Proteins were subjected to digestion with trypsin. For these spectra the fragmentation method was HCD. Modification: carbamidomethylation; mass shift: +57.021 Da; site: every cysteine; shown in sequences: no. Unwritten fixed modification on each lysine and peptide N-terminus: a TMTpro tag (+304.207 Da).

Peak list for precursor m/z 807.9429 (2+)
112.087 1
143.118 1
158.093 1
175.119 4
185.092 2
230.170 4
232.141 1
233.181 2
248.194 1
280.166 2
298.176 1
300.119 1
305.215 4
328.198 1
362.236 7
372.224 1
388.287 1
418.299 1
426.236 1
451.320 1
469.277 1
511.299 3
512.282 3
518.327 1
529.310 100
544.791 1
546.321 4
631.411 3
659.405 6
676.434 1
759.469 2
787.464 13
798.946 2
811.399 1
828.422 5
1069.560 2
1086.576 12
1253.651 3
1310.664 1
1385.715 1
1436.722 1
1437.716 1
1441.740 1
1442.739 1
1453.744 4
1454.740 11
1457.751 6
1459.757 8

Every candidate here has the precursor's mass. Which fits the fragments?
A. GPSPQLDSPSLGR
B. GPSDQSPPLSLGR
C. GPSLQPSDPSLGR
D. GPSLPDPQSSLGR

C, peptide GPSLQPSDPSLGR.

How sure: near certain, 99%
Fragment ions: 112.09 (imm. R-NH3) | 158.09 (y1-NH3) | 175.12 (y1) | 185.09 (int(PS)) | 232.14 (y2) | 280.17 (int(PSL-H2O)) | 298.18 (int(PSL)) | 300.12 (int(PSD)) | 305.22 (intact tag) | 328.20 (y3-NH3) | 362.24 (b1) | 426.24 (int(PSLQ)) | 511.30 (y5-H2O) | 512.28 (y5-NH3) | 518.33 (a3) | 529.31 (y5) | 546.32 (b3) | 631.41 (a4) | 659.41 (b4) | 759.47 (a5) | 787.46 (b5) | 811.40 (y8-NH3) | 828.42 (y8) | 1069.56 (y10) | 1086.58 (b8) | 1253.65 (y12)